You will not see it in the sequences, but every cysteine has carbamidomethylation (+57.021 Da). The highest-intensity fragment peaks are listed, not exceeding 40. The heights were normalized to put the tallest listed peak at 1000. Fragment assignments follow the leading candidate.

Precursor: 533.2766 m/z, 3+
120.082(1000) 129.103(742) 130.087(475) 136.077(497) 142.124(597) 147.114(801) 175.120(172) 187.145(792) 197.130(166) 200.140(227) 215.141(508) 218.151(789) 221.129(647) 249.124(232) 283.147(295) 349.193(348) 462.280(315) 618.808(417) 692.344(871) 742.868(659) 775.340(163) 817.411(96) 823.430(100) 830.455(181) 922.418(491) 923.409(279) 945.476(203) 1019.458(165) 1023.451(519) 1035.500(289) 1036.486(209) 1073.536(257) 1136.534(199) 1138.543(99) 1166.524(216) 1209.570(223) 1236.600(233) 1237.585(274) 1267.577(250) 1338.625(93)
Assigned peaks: 147.114 y_1 +K, 218.151 y_2 +A, 349.193 y_3 +M, 462.280 y_4 +I, 830.455 y_7 +RPD, 945.476 y_8 +D, 1073.536 y_9 +Q, 1236.600 y_10 +Y, 618.808 y_10(2+), 692.344 y_11(2+) +F, 742.868 y_12(2+) +T, 215.141 b_2 +IT, 1136.534 b_9, 129.103 y_1-H2O, 130.087 y_1-NH3, 200.140 y_2-H2O, 197.130 b_2-H2O, 187.145 a_2, 221.129 int TF-CO, 249.124 int TF, 120.082 imm F, 136.077 imm Y
Assignment: ITFYQDRPDIMAK
Probability: 99%
Elemental formula: C72H112N18O21S
Explained intensity: 70%
Bond coverage: 10 of 12
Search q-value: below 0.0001
Observed mass: 1596.808 Da
Order not fixed by the main ion series: R7-D9

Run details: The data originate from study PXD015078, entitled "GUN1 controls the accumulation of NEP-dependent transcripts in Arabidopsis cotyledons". Organism: Arabidopsis thaliana. Recorded for this sample: strain: Col-0; genotype: wild type; material: seedlings (cotyledons); treatment: lincomycin; time: 6 days after sowing; extract: soluble protein fraction. Proteins were subjected to digestion with trypsin. Data were collected on Q Exactive.